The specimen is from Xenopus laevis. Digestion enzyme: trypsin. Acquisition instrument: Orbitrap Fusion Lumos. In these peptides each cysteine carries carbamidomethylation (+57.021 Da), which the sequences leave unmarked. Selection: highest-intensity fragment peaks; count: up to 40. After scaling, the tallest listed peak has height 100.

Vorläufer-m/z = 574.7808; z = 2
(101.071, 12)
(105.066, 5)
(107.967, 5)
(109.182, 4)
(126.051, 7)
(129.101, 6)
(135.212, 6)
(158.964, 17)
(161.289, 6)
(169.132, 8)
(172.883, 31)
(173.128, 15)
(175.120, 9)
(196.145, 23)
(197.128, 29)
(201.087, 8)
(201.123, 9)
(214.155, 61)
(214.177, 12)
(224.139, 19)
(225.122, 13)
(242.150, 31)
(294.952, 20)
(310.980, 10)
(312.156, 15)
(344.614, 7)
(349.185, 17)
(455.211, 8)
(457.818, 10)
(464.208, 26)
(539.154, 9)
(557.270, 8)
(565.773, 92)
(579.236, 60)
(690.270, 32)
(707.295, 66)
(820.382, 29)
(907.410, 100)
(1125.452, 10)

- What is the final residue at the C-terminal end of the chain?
  Arginine, R.

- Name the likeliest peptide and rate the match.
  * QLSLQDDSSR 99%

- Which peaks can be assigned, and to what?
  101.071 → a1
173.128 → int. LS-CO
175.120 → y1
201.123 → int. LS
214.155 → a2
224.139 → b2-H2O
225.122 → b2-NH3
242.150 → b2
312.156 → b3-NH3
349.185 → y3
464.208 → y4
565.773 → parent-H2O++
579.236 → y5
690.270 → y6-NH3
707.295 → y6
820.382 → y7
907.410 → y8